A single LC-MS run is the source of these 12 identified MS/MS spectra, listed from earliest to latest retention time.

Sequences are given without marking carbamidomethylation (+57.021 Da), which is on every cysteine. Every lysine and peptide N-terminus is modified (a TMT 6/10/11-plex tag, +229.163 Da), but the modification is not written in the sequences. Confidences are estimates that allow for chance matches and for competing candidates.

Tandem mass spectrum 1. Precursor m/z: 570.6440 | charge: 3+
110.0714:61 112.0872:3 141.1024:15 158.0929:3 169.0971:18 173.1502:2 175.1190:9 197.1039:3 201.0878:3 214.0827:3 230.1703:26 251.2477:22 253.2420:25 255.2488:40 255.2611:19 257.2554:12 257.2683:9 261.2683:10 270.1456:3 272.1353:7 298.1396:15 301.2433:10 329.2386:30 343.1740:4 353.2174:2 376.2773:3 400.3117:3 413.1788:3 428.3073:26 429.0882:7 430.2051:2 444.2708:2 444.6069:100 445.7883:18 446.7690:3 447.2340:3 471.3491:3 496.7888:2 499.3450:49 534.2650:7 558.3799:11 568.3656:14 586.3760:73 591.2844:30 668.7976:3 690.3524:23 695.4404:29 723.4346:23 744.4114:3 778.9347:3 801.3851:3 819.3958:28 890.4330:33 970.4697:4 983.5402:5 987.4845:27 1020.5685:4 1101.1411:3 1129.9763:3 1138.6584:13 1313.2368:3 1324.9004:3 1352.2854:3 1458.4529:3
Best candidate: VVASHPAEVGSSANR
Confidence: 0.99
Modifications: only the fixed ones | Monoisotopic mass: 1708.9059 Da | Share of listed intensity explained: 64% | Bonds covered: 12 of 14 | Observed mass: 1708.910 Da
Fragment matches:
| m/z | ion |
|---|---|
| 110.07 | Imm-H |
| 112.09 | Imm-R-NH3 |
| 141.10 | int. PA-CO |
| 158.09 | y1-NH3 |
| 169.10 | int. PA |
| 175.12 | y1 |
| 201.09 | int. AE |
| 230.17 | intact tag |
| 272.14 | y2-NH3 |
| 298.14 | int. PAE |
| 301.24 | a1 |
| 329.24 | b1 |
| 343.17 | y3-NH3 |
| 353.22 | b5-H2O++ |
| 400.31 | a2 |
| 428.31 | b2 |
| 430.21 | y4-NH3 |
| 447.23 | y4 |
| 471.35 | a3 |
| 499.35 | b3 |
| 534.27 | y5 |
| 558.38 | a4 |
| 568.37 | b4-H2O |
| 586.38 | b4 |
| 591.28 | y6 |
| 690.35 | y7 |
| 695.44 | a5 |
| 723.43 | b5 |
| 801.39 | y8-H2O |
| 819.40 | y8 |
| 890.43 | y9 |
| 987.48 | y10 |
| 1020.57 | b8 |

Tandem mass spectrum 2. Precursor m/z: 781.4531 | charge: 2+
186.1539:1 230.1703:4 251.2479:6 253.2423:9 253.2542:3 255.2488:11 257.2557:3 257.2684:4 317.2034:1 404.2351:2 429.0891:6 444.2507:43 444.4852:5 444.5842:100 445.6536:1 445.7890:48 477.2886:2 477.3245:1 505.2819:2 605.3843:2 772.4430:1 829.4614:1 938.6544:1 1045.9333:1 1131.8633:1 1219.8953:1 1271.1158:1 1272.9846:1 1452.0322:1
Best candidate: SSTPVQQQTK
Confidence: 0.90
Modifications: only the fixed ones | Monoisotopic mass: 1560.8877 Da | Share of listed intensity explained: 6% | Bonds covered: 6 of 9 | Observed mass: 1560.892 Da
Fragment matches:
| m/z | ion |
|---|---|
| 230.17 | intact tag |
| 317.20 | b1 |
| 404.24 | b2 |
| 477.29 | a3 |
| 477.32 | y2 |
| 505.28 | b3 |
| 605.38 | y3 |
| 772.44 | parent-H2O++ |
| 829.46 | b6 |

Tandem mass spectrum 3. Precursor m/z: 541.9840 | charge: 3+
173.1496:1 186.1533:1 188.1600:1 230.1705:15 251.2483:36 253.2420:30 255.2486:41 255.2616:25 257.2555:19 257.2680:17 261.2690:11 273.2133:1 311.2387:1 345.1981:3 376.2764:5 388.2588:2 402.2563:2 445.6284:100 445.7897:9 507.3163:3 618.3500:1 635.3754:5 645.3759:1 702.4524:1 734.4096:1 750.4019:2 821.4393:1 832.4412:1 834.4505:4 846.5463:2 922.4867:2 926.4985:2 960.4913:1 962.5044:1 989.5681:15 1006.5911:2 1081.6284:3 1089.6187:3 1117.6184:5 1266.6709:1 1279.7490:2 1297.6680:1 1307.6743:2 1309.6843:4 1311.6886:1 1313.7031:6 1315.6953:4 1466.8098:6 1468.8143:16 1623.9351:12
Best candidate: DKTADQMK
Confidence: 0.90
Modifications: only the fixed ones | Monoisotopic mass: 1622.9270 Da | Share of listed intensity explained: 17% | Bonds covered: 7 of 7 | Observed mass: 1622.930 Da
Fragment matches:
| m/z | ion |
|---|---|
| 230.17 | intact tag |
| 345.20 | b1 |
| 376.28 | y1 |
| 402.26 | b3++ |
| 507.32 | y2 |
| 618.35 | y3-NH3 |
| 635.38 | y3 |
| 702.45 | b2 |
| 750.40 | y4 |
| 821.44 | y5 |
| 922.49 | y6 |
| 989.57 | b5 |
| 1117.62 | b6 |
| 1279.75 | y7 |
| 1623.94 | parent |

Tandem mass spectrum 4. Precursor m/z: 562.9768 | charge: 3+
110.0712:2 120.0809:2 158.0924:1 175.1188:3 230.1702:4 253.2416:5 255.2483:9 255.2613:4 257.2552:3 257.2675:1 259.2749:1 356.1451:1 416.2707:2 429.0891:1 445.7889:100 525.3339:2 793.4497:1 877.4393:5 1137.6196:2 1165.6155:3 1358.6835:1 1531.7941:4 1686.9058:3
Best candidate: VSHTRPEEISFR
Confidence: 0.90
Modifications: only the fixed ones | Monoisotopic mass: 1685.9052 Da | Share of listed intensity explained: 18% | Bonds covered: 5 of 11 | Observed mass: 1685.909 Da
Fragment matches:
| m/z | ion |
|---|---|
| 110.07 | Imm-H |
| 120.08 | Imm-F |
| 158.09 | y1-NH3 |
| 175.12 | y1 |
| 230.17 | intact tag |
| 416.27 | b2 |
| 525.33 | a3 |
| 793.45 | b5-NH3 |
| 877.44 | y7 |
| 1137.62 | a8 |
| 1165.62 | b8 |
| 1358.68 | y11 |
| 1686.91 | parent |

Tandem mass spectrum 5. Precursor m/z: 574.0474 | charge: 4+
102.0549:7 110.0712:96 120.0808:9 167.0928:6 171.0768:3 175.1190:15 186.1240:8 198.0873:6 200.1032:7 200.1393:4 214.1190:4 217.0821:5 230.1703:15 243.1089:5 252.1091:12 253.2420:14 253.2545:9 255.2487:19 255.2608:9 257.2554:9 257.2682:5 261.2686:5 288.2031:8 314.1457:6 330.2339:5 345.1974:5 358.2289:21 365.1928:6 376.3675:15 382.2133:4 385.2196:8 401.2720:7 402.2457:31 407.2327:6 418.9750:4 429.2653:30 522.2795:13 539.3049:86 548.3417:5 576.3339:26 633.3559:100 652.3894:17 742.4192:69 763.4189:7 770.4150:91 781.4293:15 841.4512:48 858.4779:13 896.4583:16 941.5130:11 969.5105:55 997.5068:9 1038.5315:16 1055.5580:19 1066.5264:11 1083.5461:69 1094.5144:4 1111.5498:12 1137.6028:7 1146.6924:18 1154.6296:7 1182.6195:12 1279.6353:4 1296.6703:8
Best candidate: QAFGHAQNVNTDEIHNLR
Confidence: 0.99
Modifications: only the fixed ones | Monoisotopic mass: 2292.1562 Da | Share of listed intensity explained: 86% | Bonds covered: 17 of 17 | Observed mass: 2292.160 Da
Fragment matches:
| m/z | ion |
|---|---|
| 102.05 | Imm-E |
| 110.07 | Imm-H |
| 120.08 | Imm-F |
| 175.12 | y1 |
| 186.12 | int. NV-CO |
| 200.10 | int. AQ |
| 214.12 | int. NV |
| 217.08 | int. TD |
| 230.17 | intact tag |
| 243.11 | int. QN |
| 252.11 | int. HN |
| 288.20 | y2 |
| 314.15 | int. AQN |
| 330.23 | a1 |
| 358.23 | b1 |
| 365.19 | int. IHN |
| 382.21 | y6-H2O++ |
| 385.22 | y3-NH3 |
| 401.27 | a2 |
| 402.25 | y3 |
| 429.27 | b2 |
| 522.28 | y4-NH3 |
| 539.30 | y4 |
| 548.34 | a3 |
| 576.33 | b3 |
| 633.36 | b4 |
| 652.39 | y5 |
| 742.42 | a5 |
| 763.42 | y6-H2O |
| 770.42 | b5 |
| 781.43 | y6 |
| 841.45 | b6 |
| 896.46 | y7 |
| 941.51 | a7 |
| 969.51 | b7 |
| 997.51 | y8 |
| 1055.56 | a8 |
| 1066.53 | b8-NH3 |
| 1083.55 | b8 |
| 1094.51 | y9-NH3 |
| 1111.55 | y9 |
| 1154.63 | a9 |
| 1182.62 | b9 |
| 1279.64 | b10-NH3 |
| 1296.67 | b10 |

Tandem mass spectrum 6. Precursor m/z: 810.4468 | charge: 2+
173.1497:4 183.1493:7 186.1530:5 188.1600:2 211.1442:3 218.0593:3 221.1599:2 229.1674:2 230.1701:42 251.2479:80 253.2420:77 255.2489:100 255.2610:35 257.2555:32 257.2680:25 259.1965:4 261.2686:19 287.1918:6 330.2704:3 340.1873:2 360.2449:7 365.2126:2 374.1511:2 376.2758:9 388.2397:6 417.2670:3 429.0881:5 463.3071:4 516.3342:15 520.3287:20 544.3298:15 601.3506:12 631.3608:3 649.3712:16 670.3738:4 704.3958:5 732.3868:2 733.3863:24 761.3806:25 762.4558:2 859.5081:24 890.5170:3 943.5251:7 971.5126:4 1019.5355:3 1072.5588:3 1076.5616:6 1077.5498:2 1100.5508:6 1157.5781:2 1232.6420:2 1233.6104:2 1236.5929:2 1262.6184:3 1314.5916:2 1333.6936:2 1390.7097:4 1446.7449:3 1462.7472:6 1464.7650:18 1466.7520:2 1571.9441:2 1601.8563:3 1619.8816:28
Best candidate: GTGVGCPIEGSK
Confidence: 0.99
Modifications: only the fixed ones | Monoisotopic mass: 1618.8754 Da | Share of listed intensity explained: 40% | Bonds covered: 10 of 11 | Observed mass: 1618.879 Da
Fragment matches:
| m/z | ion |
|---|---|
| 230.17 | intact tag |
| 259.20 | a1 |
| 287.19 | b1 |
| 340.19 | int. PIE |
| 360.24 | a2 |
| 374.15 | int. GVGC |
| 376.28 | y1 |
| 388.24 | b2 |
| 417.27 | a3 |
| 463.31 | y2 |
| 516.33 | a4 |
| 520.33 | y3 |
| 544.33 | b4 |
| 601.35 | b5 |
| 631.36 | y4-H2O |
| 649.37 | y4 |
| 733.39 | a6 |
| 761.38 | b6 |
| 762.46 | y5 |
| 859.51 | y6 |
| 943.53 | a8 |
| 971.51 | b8 |
| 1019.54 | y7 |
| 1072.56 | a9 |
| 1076.56 | y8 |
| 1100.55 | b9 |
| 1157.58 | b10 |
| 1232.64 | y10 |
| 1333.69 | y11 |
| 1619.88 | parent |

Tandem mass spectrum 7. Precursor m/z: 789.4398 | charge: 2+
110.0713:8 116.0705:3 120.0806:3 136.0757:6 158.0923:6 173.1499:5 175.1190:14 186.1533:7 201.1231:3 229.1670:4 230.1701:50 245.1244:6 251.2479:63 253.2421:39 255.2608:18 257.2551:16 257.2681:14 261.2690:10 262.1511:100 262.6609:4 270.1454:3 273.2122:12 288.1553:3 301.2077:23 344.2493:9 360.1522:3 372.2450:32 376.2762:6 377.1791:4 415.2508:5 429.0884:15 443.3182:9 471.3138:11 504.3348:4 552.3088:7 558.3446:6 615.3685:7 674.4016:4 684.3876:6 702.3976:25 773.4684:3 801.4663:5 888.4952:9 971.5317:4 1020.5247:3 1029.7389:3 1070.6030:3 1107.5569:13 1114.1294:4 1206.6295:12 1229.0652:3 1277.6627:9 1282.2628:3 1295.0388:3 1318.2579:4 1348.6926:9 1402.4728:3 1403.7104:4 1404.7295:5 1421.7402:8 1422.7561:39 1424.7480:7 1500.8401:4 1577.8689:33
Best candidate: AAVSGSVSTVLDSR
Confidence: 0.99
Modifications: only the fixed ones | Monoisotopic mass: 1576.8623 Da | Share of listed intensity explained: 56% | Bonds covered: 11 of 13 | Observed mass: 1576.865 Da
Fragment matches:
| m/z | ion |
|---|---|
| 158.09 | y1-NH3 |
| 175.12 | y1 |
| 201.12 | int. TV |
| 230.17 | intact tag |
| 245.12 | y2-NH3 |
| 262.15 | y2 |
| 270.15 | int. VST-H2O |
| 273.21 | a1 |
| 288.16 | int. VST |
| 301.21 | b1 |
| 344.25 | a2 |
| 360.15 | y3-NH3 |
| 372.25 | b2 |
| 377.18 | y3 |
| 443.32 | a3 |
| 471.31 | b3 |
| 558.34 | b4 |
| 615.37 | b5 |
| 674.40 | a6 |
| 684.39 | b6-H2O |
| 702.40 | b6 |
| 773.47 | a7 |
| 801.47 | b7 |
| 888.50 | b8 |
| 971.53 | b9-H2O |
| 1020.52 | y10 |
| 1070.60 | b10-H2O |
| 1107.56 | y11 |
| 1206.63 | y12 |
| 1277.66 | y13 |
| 1577.87 | parent |

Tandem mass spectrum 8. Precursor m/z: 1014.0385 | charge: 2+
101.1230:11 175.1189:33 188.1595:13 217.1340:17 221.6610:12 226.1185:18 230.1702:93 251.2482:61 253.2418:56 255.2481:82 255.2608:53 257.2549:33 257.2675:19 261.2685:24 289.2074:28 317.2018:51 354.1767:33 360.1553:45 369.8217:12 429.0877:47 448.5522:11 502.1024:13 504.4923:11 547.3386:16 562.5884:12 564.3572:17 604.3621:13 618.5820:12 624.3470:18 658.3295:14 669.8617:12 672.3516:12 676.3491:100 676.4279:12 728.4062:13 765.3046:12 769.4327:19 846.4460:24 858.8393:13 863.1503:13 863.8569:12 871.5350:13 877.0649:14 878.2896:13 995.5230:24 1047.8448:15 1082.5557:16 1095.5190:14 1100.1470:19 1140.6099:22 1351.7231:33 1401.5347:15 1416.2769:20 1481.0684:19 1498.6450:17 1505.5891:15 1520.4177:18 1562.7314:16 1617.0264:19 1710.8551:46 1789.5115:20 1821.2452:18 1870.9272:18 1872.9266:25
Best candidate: SPFDVAVSPEAGPQQIR
Confidence: 0.90
Modifications: only the fixed ones | Monoisotopic mass: 2026.0686 Da | Share of listed intensity explained: 38% | Bonds covered: 7 of 16 | Observed mass: 2026.062 Da
Fragment matches:
| m/z | ion |
|---|---|
| 175.12 | y1 |
| 226.12 | int. AGP |
| 230.17 | intact tag |
| 289.21 | a1 |
| 317.20 | b1 |
| 354.18 | int. PQQ |
| 360.16 | int. PFD |
| 624.35 | y5-NH3 |
| 658.33 | b4-H2O |
| 676.35 | b4 |
| 769.43 | y7 |
| 846.45 | b6 |
| 995.52 | y9 |
| 1082.56 | y10 |
| 1351.72 | y13 |
| 1710.86 | y16 |

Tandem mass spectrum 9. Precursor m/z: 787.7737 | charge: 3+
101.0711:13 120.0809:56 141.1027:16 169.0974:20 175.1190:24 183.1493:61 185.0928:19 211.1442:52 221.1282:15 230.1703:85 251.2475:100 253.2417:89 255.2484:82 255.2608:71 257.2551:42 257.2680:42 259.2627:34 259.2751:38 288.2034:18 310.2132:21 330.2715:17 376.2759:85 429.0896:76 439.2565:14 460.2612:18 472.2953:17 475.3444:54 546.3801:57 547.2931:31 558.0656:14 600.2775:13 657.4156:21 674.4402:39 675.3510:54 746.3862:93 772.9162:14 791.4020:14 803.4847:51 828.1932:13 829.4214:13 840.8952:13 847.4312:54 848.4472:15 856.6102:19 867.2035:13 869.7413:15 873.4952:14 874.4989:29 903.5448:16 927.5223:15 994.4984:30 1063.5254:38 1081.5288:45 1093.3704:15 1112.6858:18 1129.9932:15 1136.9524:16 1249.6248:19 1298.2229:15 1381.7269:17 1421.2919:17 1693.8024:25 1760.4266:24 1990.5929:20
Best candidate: ETSQATFSPAPLVEQAVK
Confidence: 0.99
Modifications: only the fixed ones | Monoisotopic mass: 2360.2993 Da | Share of listed intensity explained: 43% | Bonds covered: 13 of 17 | Observed mass: 2360.299 Da
Fragment matches:
| m/z | ion |
|---|---|
| 101.07 | Imm-Q |
| 120.08 | Imm-F |
| 230.17 | intact tag |
| 310.21 | int. PLV |
| 376.28 | y1 |
| 439.26 | int. PLVE |
| 460.26 | b2 |
| 475.34 | y2 |
| 546.38 | y3 |
| 547.29 | b3 |
| 657.42 | y4-NH3 |
| 674.44 | y4 |
| 675.35 | b4 |
| 746.39 | b5 |
| 803.48 | y5 |
| 829.42 | b6-H2O |
| 847.43 | b6 |
| 994.50 | b7 |
| 1063.53 | b8-H2O |
| 1081.53 | b8 |
| 1112.69 | y8 |
| 1249.62 | b10 |

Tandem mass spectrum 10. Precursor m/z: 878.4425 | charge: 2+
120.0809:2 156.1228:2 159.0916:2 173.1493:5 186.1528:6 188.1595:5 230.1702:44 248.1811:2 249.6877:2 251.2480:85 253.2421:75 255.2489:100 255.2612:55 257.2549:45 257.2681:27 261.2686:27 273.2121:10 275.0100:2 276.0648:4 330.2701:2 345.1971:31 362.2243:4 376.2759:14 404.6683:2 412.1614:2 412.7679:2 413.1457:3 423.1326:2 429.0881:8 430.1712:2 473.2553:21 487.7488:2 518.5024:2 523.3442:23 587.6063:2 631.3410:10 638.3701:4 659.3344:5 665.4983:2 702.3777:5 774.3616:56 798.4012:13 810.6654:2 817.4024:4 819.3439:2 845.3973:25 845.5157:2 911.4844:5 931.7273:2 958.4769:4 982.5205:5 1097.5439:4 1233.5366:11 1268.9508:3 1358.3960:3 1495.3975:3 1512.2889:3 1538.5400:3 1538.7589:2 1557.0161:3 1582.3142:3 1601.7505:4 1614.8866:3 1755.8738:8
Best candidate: DQWDAICDFK
Confidence: 0.99
Modifications: only the fixed ones | Monoisotopic mass: 1754.8704 Da | Share of listed intensity explained: 36% | Bonds covered: 9 of 9 | Observed mass: 1754.870 Da
Fragment matches:
| m/z | ion |
|---|---|
| 120.08 | Imm-F |
| 159.09 | Imm-W |
| 230.17 | intact tag |
| 345.20 | b1 |
| 376.28 | y1 |
| 423.13 | int. CDF |
| 430.17 | int. QWD |
| 473.26 | b2 |
| 523.34 | y2 |
| 631.34 | a3 |
| 638.37 | y3 |
| 659.33 | b3 |
| 774.36 | b4 |
| 798.40 | y4 |
| 817.40 | a5 |
| 845.40 | b5 |
| 911.48 | y5 |
| 958.48 | b6 |
| 982.52 | y6 |
| 1097.54 | y7 |
| 1233.54 | b8 |
| 1755.87 | parent |

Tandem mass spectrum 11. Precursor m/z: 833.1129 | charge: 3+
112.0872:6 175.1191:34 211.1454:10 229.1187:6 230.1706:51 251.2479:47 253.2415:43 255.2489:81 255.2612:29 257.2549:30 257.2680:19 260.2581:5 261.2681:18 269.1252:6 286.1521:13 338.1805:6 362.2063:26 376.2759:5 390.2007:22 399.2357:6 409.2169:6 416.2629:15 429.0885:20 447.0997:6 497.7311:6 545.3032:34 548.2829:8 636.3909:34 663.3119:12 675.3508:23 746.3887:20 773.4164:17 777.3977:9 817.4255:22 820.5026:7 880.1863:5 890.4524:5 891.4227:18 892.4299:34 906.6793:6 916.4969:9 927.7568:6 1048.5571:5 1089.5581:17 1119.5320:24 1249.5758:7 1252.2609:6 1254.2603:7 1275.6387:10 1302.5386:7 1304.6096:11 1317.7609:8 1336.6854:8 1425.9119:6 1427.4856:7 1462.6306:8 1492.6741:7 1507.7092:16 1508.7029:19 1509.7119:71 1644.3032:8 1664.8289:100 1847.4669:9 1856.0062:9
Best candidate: SESAAAAVDSADAPLYLPYK
Confidence: 0.90
Modifications: only the fixed ones | Monoisotopic mass: 2496.3154 Da | Share of listed intensity explained: 15% | Bonds covered: 7 of 19 | Observed mass: 2496.317 Da
Fragment matches:
| m/z | ion |
|---|---|
| 230.17 | intact tag |
| 376.28 | y1 |
| 636.39 | y3 |
| 675.35 | b5 |
| 746.39 | b6 |
| 817.43 | b7 |
| 916.50 | b8 |
| 1304.61 | b12 |

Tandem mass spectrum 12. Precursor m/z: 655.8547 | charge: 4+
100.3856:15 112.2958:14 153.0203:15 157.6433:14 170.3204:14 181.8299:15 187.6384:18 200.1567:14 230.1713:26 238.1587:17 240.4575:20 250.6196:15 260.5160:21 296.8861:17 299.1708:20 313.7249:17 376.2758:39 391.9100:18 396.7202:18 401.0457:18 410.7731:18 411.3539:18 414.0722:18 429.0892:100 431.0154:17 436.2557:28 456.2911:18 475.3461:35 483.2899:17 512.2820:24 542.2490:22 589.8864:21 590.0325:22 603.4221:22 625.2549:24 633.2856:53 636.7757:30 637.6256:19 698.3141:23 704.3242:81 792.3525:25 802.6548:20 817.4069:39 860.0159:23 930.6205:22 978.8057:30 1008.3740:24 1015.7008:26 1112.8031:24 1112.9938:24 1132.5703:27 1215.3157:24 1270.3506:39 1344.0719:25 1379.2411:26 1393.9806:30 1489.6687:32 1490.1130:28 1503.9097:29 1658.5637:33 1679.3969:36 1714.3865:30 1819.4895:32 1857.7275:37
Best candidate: GGCEAIVDTGTSLITGPASEVK
Confidence: 0.90
Modifications: only the fixed ones | Monoisotopic mass: 2619.3831 Da | Share of listed intensity explained: 16% | Bonds covered: 5 of 21 | Observed mass: 2619.390 Da
Fragment matches:
| m/z | ion |
|---|---|
| 230.17 | intact tag |
| 376.28 | y1 |
| 475.35 | y2 |
| 633.29 | b4 |
| 704.32 | b5 |
| 817.41 | b6 |

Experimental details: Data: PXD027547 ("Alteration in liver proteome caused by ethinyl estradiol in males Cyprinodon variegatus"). Taxonomy: Cyprinodon variegatus. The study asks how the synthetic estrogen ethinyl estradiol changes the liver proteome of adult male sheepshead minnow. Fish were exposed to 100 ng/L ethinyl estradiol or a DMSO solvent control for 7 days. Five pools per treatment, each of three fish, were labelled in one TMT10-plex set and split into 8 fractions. The sample: run type: fraction series; material: liver; sex: male; TMT mix: 5 ethinyl estradiol 100 ng/L pools and 5 solvent control (DMSO) pools; time: 7 days exposure. The sample was digested using trypsin. What were the spectra measured on? LTQ Orbitrap Elite.